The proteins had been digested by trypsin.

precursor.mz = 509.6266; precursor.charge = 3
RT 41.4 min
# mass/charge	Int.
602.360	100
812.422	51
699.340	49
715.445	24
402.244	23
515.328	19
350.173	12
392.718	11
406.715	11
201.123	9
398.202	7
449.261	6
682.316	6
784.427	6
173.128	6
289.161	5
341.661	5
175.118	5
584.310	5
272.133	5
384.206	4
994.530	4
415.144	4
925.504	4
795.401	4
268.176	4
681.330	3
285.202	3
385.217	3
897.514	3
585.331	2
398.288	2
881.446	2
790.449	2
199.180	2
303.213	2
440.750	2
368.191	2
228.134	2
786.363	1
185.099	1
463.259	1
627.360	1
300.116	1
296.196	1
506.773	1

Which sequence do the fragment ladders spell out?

A precursor at m/z 509.6266 with charge 3+ means a neutral mass of 1525.858 Da.

We read the y series from the C-terminus, starting from water plus a proton (19.018):
y1 175.118: +156.100 = R
y2 289.161: +114.043 = N
y3 402.244: +113.083 = L/I
y4 515.328: +113.084 = L/I
y5 602.360: +87.032 = S
y6 715.445: +113.085 = L/I
End of the y ladder to MH+: 811.42 = residues not identified by this step

With a proton (1.007) as the starting point, the b ladder from the N-terminus reads:
b2 285.202: +284.195 = a gap that could be K + R
b(n) 584.310: +299.108 = residues not identified by this step
b(n) 699.340: +115.030 = D
b(n) 812.422: +113.082 = L/I
b(n) 925.504: +113.082 = L/I

Reading, N- to C-terminus: [gap 284.195][gap 299.108]DLLSLLNR (unresolved stretches are given as masses). Mass does not tell L from I, so L stands for either.

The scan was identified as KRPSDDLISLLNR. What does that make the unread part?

284.195 = KR (calculated 284.196)
299.108 = PSD (calculated 299.112)
Whole peptide: calculated 1525.858 Da, measured 1525.858.

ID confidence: firm
Assigned peaks: y1 175.12, y2 289.16, y3 402.24, y4 515.33, y5 602.36, y6 715.45, b2 285.20, b5 584.31, b6 699.34, b6^2 350.17, b7 812.42, b7^2 406.72, b8 925.50, b8^2 463.26, b9^2 506.77, y2-NH3 272.13, y3-NH3 385.22, y5-NH3 585.33, b2-NH3 268.18, b6-H2O 681.33, b6-NH3 682.32, b6-NH3^2 341.66, b7-NH3 795.40, b7-NH3^2 398.20, b9-H2O 994.53, a7 784.43, a8 897.51, int IS-CO 173.13, int IS 201.12, int LN 228.13, int PSD 300.12, int PSDD 415.14